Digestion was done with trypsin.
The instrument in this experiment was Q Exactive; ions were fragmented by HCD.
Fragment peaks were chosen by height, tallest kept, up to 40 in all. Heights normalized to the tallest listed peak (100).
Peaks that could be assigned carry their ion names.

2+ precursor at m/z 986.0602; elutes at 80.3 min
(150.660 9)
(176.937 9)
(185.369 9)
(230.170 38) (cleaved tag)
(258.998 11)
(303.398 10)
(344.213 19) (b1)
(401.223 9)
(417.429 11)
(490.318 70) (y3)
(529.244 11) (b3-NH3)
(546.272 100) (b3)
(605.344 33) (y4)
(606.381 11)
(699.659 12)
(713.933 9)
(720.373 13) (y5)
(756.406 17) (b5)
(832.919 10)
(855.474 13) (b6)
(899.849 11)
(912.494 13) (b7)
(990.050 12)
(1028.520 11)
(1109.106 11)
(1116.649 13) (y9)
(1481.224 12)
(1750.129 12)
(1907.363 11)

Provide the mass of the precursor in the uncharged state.
1970.106 Da, calculated as (m/z − 1.00728) × 2.

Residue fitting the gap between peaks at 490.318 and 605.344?
The gap equals 115.026 and corresponds to asparagine (N) with deamidation, which has a residue mass of 115.027.

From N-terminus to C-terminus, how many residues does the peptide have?
Residues: 15.

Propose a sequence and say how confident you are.
[TMT6plex]-NSDPLVGIILDN[Deamidated]GGK[TMT6plex]
Chance of being right: 99%

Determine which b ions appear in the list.
b1, b3, b5, b6 and b7.

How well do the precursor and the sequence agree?
The computed m/z is 986.0618; the error is therefore -1.6 ppm.